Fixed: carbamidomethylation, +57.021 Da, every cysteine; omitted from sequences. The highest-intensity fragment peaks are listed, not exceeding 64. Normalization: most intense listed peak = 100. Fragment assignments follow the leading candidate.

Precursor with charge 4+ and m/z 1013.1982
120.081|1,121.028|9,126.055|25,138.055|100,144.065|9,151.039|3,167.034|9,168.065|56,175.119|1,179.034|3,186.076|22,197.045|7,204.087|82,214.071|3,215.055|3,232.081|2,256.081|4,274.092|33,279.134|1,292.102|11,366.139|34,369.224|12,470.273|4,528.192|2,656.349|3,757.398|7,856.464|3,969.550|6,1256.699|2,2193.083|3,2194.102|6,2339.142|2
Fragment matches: none
Peptide matches: unassigned
Observed mass: 4048.764 Da

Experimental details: Sample origin: Equus caballus. Synovial fluid treated with hyaluronidase and filtered; native or ProteoMiner-depleted; trypsin (plus Lys-C for depleted) digestion; nanoLC Q Exactive, 60, 90 or 120 min gradients. The sample: material: synovial fluid; extract: ProteoMiner depleted. Proteins were cut into peptides with trypsin. MS used: Q Exactive.